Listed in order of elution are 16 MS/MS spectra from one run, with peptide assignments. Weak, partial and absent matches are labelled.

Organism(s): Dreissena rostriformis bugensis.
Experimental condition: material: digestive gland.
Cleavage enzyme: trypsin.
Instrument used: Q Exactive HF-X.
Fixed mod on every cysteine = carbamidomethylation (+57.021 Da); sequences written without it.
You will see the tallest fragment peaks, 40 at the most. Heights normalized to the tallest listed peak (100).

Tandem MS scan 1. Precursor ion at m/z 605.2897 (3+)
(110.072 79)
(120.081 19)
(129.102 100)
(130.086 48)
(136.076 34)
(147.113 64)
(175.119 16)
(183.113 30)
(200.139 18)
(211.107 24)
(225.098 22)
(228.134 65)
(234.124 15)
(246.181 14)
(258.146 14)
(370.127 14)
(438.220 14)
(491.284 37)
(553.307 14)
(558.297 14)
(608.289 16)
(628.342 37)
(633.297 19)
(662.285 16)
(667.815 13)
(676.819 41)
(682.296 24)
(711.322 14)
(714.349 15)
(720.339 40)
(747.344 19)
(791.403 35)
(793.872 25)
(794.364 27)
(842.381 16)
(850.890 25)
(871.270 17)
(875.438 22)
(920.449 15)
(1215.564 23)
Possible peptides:
1. LNFSHGTHEYHSGTVK, probability 75%
Assigned peaks: 110.07 (H immonium), 120.08 (F immonium), 129.10 (y1-H2O), 130.09 (y1-NH3), 136.08 (Y immonium), 147.11 (y1), 200.14 (a2), 211.11 (b2-NH3), 225.10 (int. SH), 228.13 (b2), 246.18 (y2), 258.15 (int. GTV), 491.28 (y5), 608.29 (y11^2), 628.34 (y6), 667.82 (y12-H2O^2), 676.82 (y12^2), 711.32 (y13-H2O^2), 720.34 (y13^2), 791.40 (y7), 793.87 (y14^2), 842.38 (y15-NH3^2), 850.89 (y15^2), 920.45 (y8), 1215.56 (y11)

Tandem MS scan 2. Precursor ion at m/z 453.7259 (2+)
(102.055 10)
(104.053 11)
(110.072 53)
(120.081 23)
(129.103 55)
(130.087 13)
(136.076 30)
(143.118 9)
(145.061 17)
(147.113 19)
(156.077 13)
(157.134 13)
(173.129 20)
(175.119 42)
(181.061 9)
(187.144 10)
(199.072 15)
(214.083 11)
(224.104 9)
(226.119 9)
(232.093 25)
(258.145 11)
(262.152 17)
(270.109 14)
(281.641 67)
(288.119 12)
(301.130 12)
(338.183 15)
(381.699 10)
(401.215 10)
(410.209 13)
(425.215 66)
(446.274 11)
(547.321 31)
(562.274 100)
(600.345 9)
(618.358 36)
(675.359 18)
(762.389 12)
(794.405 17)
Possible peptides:
1. SGSIHYSR, probability 99%
Assigned peaks: 110.07 (H immonium), 136.08 (Y immonium), 145.06 (b2), 175.12 (y1), 214.08 (b3-H2O), 232.09 (b3), 258.15 (int. GSI), 262.15 (y2), 281.64 (y4^2), 301.13 (int. HY), 338.18 (y5^2), 381.70 (y6^2), 410.21 (y7^2), 425.22 (y3), 562.27 (y4), 675.36 (y5), 762.39 (y6)

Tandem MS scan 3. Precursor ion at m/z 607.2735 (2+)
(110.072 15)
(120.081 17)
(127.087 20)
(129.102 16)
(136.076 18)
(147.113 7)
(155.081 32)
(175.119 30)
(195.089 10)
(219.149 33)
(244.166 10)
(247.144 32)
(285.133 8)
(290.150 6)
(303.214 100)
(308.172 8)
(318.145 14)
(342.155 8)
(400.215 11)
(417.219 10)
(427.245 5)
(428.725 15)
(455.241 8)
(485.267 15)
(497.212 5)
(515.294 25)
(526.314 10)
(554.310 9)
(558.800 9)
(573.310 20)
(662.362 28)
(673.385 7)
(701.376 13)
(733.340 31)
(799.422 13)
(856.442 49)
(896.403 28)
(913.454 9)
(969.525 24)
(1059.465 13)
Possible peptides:
1. GPYYCGVGANR, probability 99%
Assigned peaks: 127.09 (a2), 136.08 (Y immonium), 155.08 (b2), 175.12 (y1), 290.15 (a3), 318.15 (b3), 417.22 (y4), 573.31 (y6), 733.34 (y7), 896.40 (y8), 1059.47 (y9)

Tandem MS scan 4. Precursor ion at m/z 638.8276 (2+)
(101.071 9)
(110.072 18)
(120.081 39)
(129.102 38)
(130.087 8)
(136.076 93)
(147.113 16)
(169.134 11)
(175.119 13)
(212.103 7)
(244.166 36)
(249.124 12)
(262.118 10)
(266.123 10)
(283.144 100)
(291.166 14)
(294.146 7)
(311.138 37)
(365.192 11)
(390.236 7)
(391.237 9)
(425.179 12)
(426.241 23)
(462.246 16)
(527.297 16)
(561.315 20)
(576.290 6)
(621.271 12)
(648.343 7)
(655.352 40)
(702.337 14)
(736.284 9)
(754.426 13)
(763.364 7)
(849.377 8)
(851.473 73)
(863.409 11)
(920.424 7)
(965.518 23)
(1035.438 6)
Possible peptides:
1. YFNPVGAHVSGK selected as M+1, probability 99%
Assigned peaks: 110.07 (H immonium), 120.08 (F immonium), 129.10 (y1-H2O), 130.09 (y1-NH3), 136.08 (Y immonium), 147.11 (y1), 212.10 (int. NP), 262.12 (int. FN), 266.12 (int. GAH), 283.14 (a2), 291.17 (y3), 311.14 (b2), 365.19 (int. VGAH), 390.24 (y4), 425.18 (b3), 426.24 (y9^2), 462.25 (int. PVGAH), 527.30 (y5), 561.32 (int. PVGAHV), 655.35 (y7), 754.43 (y8), 851.47 (y9), 965.52 (y10)

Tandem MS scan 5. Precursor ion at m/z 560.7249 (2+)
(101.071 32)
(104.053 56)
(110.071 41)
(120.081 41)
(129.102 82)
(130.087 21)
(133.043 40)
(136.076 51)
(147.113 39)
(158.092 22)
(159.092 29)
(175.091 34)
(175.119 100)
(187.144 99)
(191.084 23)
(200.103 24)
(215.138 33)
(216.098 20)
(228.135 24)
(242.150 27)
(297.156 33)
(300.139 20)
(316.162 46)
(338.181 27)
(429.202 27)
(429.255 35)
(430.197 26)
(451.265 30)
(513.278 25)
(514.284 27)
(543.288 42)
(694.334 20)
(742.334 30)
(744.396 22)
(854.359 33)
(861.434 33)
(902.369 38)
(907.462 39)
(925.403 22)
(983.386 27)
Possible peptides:
1. M(+15.99)ACCMLYR, probability 40%
Assigned peaks: 104.05 (M immonium), 133.04 (C(cam) immonium), 136.08 (Y immonium), 158.09 (y1-NH3), 175.12 (y1), 191.08 (a2), 338.18 (y2), 451.27 (y3), 742.33 (y5), 902.37 (y6)

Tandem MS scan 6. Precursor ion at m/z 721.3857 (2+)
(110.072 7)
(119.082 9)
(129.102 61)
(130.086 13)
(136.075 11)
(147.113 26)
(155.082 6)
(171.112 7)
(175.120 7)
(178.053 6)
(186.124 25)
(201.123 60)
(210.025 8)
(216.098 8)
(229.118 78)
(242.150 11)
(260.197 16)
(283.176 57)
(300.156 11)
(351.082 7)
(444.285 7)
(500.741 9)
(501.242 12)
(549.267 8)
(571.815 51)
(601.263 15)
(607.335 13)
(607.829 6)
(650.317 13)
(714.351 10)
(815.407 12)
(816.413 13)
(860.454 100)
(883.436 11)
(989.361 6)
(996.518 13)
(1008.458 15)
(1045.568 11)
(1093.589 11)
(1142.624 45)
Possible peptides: no reliable match

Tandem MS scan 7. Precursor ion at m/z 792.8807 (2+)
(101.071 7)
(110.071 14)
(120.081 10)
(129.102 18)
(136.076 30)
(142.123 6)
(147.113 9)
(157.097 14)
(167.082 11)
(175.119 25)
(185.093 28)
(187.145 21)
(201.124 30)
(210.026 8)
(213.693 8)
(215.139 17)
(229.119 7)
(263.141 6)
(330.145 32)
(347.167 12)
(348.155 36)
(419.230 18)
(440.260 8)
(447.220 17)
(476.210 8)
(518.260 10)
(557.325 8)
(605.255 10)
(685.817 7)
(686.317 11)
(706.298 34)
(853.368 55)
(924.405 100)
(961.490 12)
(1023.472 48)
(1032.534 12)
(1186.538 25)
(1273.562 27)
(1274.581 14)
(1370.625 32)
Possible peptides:
1. ITPSYVAFSE(+14.02)DGER, probability 60%
Assigned peaks: 120.08 (F immonium), 136.08 (Y immonium), 157.10 (int. PS-CO), 167.08 (int. PS-H2O), 175.12 (y1), 185.09 (int. PS), 187.15 (a2), 215.14 (b2), 263.14 (int. YV), 330.15 (int. PSY-H2O), 348.16 (int. PSY), 476.21 (y4), 518.26 (int. PSYVA), 685.82 (y12^2), 686.32 (y12^2 M+1), 706.30 (y6), 853.37 (y7), 924.41 (y8), 1023.47 (y9), 1186.54 (y10), 1273.56 (y11), 1370.63 (y12)

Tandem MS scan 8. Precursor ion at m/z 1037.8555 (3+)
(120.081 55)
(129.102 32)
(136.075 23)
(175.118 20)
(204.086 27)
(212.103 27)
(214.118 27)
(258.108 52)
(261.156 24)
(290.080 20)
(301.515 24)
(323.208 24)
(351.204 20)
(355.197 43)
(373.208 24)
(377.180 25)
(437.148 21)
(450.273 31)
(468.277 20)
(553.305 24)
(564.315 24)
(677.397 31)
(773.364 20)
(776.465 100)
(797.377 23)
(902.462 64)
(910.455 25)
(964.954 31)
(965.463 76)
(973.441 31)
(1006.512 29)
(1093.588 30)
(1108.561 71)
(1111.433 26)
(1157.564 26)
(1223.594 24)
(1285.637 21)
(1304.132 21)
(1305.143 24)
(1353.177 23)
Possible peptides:
1. SALTIQLIQNHFVEEYDPTIEDSYRK selected as M+2, probability 55%
Assigned peaks: 120.08 (F immonium), 129.10 (y1-H2O), 136.08 (Y immonium), 355.20 (b4-H2O), 373.21 (b4), 468.28 (b5-H2O), 553.31 (y4), 797.38 (y6), 910.46 (y7), 1108.56 (y9), 1223.59 (y10), 1304.13 (y21-NH3^2)

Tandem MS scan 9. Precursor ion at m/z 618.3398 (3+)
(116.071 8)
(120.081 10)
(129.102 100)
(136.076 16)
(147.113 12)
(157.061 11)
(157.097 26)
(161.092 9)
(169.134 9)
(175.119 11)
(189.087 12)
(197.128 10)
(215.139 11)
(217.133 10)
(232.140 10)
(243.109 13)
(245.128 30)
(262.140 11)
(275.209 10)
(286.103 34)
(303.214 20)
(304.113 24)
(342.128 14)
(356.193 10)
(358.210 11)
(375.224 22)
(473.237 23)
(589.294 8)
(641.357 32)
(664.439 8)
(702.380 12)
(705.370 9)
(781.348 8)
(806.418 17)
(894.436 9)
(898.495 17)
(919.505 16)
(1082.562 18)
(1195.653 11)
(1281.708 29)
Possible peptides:
1. STIGGQILYLTGMVDKR selected as M+1, probability 99%
Assigned peaks: 136.08 (Y immonium), 161.09 (a2), 175.12 (y1), 189.09 (b2), 243.11 (int. GGQ), 303.21 (y2), 356.19 (int. IGGQ), 705.37 (y6), 806.42 (y7), 919.51 (y8), 1082.56 (y9), 1195.65 (y10)

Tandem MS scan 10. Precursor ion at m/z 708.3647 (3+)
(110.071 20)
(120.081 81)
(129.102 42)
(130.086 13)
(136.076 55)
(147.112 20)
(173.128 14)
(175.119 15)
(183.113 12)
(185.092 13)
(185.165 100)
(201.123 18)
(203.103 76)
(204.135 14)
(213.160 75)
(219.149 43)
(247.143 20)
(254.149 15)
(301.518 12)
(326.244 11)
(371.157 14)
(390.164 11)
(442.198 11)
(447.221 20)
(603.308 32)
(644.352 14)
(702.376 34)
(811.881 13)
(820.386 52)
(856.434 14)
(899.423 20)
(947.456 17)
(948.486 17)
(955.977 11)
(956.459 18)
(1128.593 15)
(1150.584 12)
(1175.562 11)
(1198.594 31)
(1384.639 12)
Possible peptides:
1. VIISAPSADAPMFVVGVNEGK plus a sodium ion in place of a proton (+21.982 Da), site not determined, probability 90%
Assigned peaks: 120.08 (F immonium), 129.10 (y1-H2O), 130.09 (y1-NH3), 147.11 (y1), 173.13 (int. IS-CO), 183.11 (int. IS-H2O), 185.09 (int. PS), 185.17 (a2), 201.12 (int. IS), 204.14 (y2), 213.16 (b2), 219.15 (int. FV-CO), 247.14 (int. FV), 326.24 (b3), 447.22 (y4), 603.31 (y6), 702.38 (y7), 811.88 (y16-NH3^2), 820.39 (y16^2), 899.42 (y18^2), 947.46 (y19-NH3^2), 955.98 (y19^2), 1175.56 (b12), 1384.64 (y13)

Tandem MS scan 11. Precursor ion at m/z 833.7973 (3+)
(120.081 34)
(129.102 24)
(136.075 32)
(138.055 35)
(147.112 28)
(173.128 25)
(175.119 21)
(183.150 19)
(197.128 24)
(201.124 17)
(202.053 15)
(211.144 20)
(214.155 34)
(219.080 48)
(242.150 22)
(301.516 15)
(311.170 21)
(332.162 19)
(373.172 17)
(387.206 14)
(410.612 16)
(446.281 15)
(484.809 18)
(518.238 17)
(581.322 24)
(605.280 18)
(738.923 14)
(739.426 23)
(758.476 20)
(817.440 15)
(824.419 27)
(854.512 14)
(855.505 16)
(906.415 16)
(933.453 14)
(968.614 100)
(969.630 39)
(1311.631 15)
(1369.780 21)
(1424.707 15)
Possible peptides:
1. AM(+15.99)ICIITNPVNSTVPIAAEVLKK selected as M+1, probability 90%
Assigned peaks: 129.10 (y1-H2O), 147.11 (y1), 219.08 (b2), 311.17 (int. NPV), 332.16 (b3), 387.21 (int. ICI), 484.81 (y9^2), 605.28 (b5), 758.48 (y7), 933.45 (b8), 968.61 (y9)

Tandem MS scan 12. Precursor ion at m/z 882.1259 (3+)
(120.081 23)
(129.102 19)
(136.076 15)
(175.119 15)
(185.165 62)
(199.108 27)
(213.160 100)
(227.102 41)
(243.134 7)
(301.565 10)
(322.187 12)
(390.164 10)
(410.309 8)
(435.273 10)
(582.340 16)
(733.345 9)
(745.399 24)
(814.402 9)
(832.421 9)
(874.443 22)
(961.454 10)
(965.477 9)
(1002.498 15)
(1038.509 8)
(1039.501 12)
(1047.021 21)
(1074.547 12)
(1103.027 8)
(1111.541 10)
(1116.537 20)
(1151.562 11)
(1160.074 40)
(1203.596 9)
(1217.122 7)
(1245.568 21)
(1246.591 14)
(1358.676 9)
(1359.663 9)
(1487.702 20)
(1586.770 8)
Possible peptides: unassigned

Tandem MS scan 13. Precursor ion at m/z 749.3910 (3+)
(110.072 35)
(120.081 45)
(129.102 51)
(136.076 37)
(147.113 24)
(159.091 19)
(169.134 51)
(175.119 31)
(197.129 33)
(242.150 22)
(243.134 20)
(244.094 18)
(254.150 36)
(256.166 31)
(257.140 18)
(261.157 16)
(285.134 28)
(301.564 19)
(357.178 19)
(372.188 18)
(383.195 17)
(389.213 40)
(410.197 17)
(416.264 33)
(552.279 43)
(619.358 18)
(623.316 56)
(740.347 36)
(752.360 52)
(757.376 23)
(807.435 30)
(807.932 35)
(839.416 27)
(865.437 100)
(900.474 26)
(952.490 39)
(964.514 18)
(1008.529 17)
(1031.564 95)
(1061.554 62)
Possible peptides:
1. GTLEDQIIQANPVLEAYGNAK selected as M+2, probability 90%
Assigned peaks: 129.10 (y1-H2O), 136.08 (Y immonium), 147.11 (y1), 169.13 (int. PV-CO), 197.13 (int. PV), 242.15 (int. QI), 243.13 (int. LE), 244.09 (int. DQ), 254.15 (b3-H2O), 357.18 (int. DQI), 372.19 (y4-NH3), 383.20 (b4-H2O), 389.21 (y4), 552.28 (y5), 623.32 (y6), 740.35 (b7-NH3), 752.36 (y7), 757.38 (b7), 865.44 (y8), 964.51 (y9), 1061.55 (y10)

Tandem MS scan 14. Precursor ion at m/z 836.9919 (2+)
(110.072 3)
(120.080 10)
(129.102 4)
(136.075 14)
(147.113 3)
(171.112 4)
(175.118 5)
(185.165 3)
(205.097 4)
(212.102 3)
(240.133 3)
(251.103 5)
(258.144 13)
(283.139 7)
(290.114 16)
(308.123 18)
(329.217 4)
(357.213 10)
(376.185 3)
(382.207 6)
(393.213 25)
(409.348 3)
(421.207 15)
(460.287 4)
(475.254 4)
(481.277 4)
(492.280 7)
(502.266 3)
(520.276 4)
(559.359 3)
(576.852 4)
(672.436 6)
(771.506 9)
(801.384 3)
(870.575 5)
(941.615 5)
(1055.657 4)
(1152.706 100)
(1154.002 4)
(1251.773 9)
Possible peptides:
1. YSGLVPNAVVLVATIR selected as M+1, probability 99%
Assigned peaks: 136.08 (Y immonium), 171.11 (int. GL), 175.12 (y1), 212.10 (int. PN), 240.13 (int. SGL-H2O), 251.10 (b2), 258.14 (int. SGL), 283.14 (int. PNA), 290.11 (b3-H2O), 308.12 (b3), 357.21 (int. SGLV), 382.21 (int. VPNA), 393.21 (a4), 421.21 (b4), 460.29 (y4), 481.28 (int. PNAVV), 492.28 (a5), 502.27 (b5-H2O), 520.28 (b5), 559.36 (y5), 576.85 (y11^2), 672.44 (y6), 771.51 (y7), 870.58 (y8), 941.62 (y9), 1055.66 (y10), 1152.71 (y11), 1251.77 (y12)

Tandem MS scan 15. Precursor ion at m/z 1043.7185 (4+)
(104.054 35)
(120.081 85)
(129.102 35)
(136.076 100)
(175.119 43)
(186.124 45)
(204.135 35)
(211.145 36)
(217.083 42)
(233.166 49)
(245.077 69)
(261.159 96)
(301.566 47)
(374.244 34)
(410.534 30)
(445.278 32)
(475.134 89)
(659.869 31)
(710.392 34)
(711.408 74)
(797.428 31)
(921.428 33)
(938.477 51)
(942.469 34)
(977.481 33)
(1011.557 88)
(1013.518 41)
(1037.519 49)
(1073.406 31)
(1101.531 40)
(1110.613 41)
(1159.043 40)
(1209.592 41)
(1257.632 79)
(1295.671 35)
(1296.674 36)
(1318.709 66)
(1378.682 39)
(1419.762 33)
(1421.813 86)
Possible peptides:
1. DEDDIGAGDQGLMFGYATDETEECMPLTVVLSHQLNAK selected as M+2, probability 60%
Assigned peaks: 104.05 (M immonium), 120.08 (F immonium), 129.10 (y1-H2O), 136.08 (Y immonium), 217.08 (a2), 245.08 (b2), 445.28 (y4), 475.13 (b4), 710.39 (y6), 797.43 (y7), 1073.41 (b11)

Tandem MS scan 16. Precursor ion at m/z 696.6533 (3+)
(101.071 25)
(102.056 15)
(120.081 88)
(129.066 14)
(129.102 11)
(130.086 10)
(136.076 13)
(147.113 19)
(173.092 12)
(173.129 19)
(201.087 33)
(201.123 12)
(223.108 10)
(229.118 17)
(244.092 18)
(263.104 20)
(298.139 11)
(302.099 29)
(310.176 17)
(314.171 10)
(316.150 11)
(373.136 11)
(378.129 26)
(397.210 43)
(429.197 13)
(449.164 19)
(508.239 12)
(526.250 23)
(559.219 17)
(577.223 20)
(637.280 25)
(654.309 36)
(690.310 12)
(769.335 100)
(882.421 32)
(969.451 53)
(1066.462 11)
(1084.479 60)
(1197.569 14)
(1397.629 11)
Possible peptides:
1. GAFDDAIAELDSLDQESYK selected as M+1, probability 99%
Assigned peaks: 101.07 (a2), 102.06 (E immonium), 120.08 (F immonium), 129.07 (b2), 129.10 (y1-H2O), 130.09 (y1-NH3), 136.08 (Y immonium), 147.11 (y1), 173.09 (int. AE-CO), 173.13 (int. SL-CO), 201.09 (int. AE), 201.12 (int. SL), 229.12 (int. LD), 244.09 (int. DQ), 263.10 (int. FD), 298.14 (int. LDS-H2O), 302.10 (int. DDA), 310.18 (y2), 314.17 (int. IAE), 316.15 (int. LDS), 373.14 (int. DQE), 378.13 (int. FDD), 397.21 (y3), 429.20 (int. AELD), 449.16 (int. AFDD), 508.24 (y4-H2O), 526.25 (y4), 559.22 (b6-H2O), 577.22 (b6), 637.28 (y5-NH3), 654.31 (y5), 690.31 (b7), 769.34 (y6), 882.42 (y7), 969.45 (y8), 1066.46 (y9-H2O), 1084.48 (y9), 1197.57 (y10)